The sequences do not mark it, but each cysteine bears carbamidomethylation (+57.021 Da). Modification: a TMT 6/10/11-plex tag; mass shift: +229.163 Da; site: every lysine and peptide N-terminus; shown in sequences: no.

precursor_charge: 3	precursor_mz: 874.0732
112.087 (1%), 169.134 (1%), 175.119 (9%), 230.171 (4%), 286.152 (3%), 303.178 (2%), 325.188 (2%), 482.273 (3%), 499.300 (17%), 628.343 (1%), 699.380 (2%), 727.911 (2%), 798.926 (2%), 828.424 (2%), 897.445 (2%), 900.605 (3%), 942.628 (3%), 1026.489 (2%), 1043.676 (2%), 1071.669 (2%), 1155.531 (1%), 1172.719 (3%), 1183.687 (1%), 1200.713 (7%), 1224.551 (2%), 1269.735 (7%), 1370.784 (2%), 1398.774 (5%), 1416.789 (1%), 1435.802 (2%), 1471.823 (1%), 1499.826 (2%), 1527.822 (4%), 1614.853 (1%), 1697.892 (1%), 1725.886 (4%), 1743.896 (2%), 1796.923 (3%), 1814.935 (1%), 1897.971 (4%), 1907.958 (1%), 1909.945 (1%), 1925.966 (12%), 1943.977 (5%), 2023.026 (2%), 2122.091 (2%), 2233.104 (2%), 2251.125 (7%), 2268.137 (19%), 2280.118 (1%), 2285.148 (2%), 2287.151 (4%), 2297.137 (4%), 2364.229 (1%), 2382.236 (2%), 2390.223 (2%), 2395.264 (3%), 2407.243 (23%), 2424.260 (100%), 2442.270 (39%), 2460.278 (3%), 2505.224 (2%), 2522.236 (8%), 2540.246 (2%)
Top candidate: KQAREES(ph)EES(ph)EAEPVQR, firm, 99%
Modified residues: phosphorylation on S7 and phosphorylation on S10
Calculated monoisotopic mass: 2619.1985 Da
Bond coverage: 9 of 16
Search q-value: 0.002
Stretches of unproven order: K1-R4, S7-S10, P14-V15
Peak assignments:
112.087 (1%) "R-NH3 immonium", 169.134 (1%) "n/a", 175.119 (9%) "y1", 230.171 (4%) "cleaved tag", 286.152 (3%) "y2-NH3", 303.178 (2%) "y2", 325.188 (2%) "n/a", 482.273 (3%) "y4-NH3", 499.300 (17%) "y4", 628.343 (1%) "y5", 699.380 (2%) "y6", 727.911 (2%) "n/a", 798.926 (2%) "n/a", 828.424 (2%) "y7", 897.445 (2%) "y8-H3PO4", 900.605 (3%) "n/a", 942.628 (3%) "b4", 1026.489 (2%) "y9-H3PO4", 1043.676 (2%) "a5", 1071.669 (2%) "b5", 1155.531 (1%) "y10-H3PO4", 1172.719 (3%) "a6", 1183.687 (1%) "b6-NH3", 1200.713 (7%) "b6", 1224.551 (2%) "n/a", 1269.735 (7%) "b7-H3PO4", 1370.784 (2%) "n/a", 1398.774 (5%) "b8-H3PO4", 1416.789 (1%) "n/a", 1435.802 (2%) "n/a", 1471.823 (1%) "n/a", 1499.826 (2%) "n/a", 1527.822 (4%) "b9-H3PO4", 1614.853 (1%) "n/a", 1697.892 (1%) "n/a", 1725.886 (4%) "n/a", 1743.896 (2%) "n/a", 1796.923 (3%) "n/a", 1814.935 (1%) "n/a", 1897.971 (4%) "n/a", 1907.958 (1%) "n/a", 1909.945 (1%) "n/a", 1925.966 (12%) "n/a", 1943.977 (5%) "n/a", 2023.026 (2%) "n/a", 2122.091 (2%) "n/a", 2233.104 (2%) "n/a", 2251.125 (7%) "n/a", 2268.137 (19%) "n/a", 2280.118 (1%) "n/a", 2285.148 (2%) "n/a", 2287.151 (4%) "n/a", 2297.137 (4%) "n/a", 2364.229 (1%) "n/a", 2382.236 (2%) "n/a", 2390.223 (2%) "n/a", 2395.264 (3%) "n/a", 2407.243 (23%) "n/a", 2424.260 (100%) "n/a", 2442.270 (39%) "n/a", 2460.278 (3%) "n/a", 2505.224 (2%) "n/a", 2522.236 (8%) "n/a", 2540.246 (2%) "n/a"

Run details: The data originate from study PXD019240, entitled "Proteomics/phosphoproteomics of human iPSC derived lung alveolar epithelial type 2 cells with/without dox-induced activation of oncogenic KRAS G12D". Species sampled: Homo sapiens. Digestion: trypsin. Spectra were acquired on Q Exactive HF-X. The software merged each recognised isotope cluster into one peak at charge 1.